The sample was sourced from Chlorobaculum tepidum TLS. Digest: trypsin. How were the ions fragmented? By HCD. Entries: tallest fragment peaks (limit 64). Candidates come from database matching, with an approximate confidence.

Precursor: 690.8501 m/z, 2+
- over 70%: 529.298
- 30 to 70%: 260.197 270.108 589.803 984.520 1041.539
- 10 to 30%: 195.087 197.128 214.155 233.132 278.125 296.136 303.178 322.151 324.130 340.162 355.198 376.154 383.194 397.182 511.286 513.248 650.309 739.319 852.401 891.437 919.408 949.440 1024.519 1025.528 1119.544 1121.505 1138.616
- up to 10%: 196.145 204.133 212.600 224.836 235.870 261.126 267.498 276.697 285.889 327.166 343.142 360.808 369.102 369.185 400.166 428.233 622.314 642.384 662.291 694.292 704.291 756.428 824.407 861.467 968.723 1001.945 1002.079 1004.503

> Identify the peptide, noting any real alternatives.
TTHGPMNIPGDLK [high, 99%]

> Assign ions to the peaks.
  260.197 y_2
  529.298 y_5
  642.384 y_6
  756.428 y_7
  984.520 y_9
  1041.539 y_10
  589.803 y_11++
  340.162 b_3
  397.182 b_4
  739.319 b_7
  852.401 b_8
  1121.505 b_11
  511.286 y_5-H2O
  1024.519 y_10-NH3
  322.151 b_3-H2O
  369.185 a_4
  824.407 a_8
  195.087 internal-HG
  270.108 internal-PGD
  278.125 internal-THG-H2O
  296.136 internal-THG
  343.142 internal-PMN
  383.194 internal-IPGD
  400.166 internal-GPMN
  1025.528 y_10-NH3 isotope

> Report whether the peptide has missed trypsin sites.
Zero.

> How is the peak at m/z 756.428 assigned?
m/z: 756.428 | Ion: y_7 | Description: the last 7 residues (NIPGDLK), charge 1+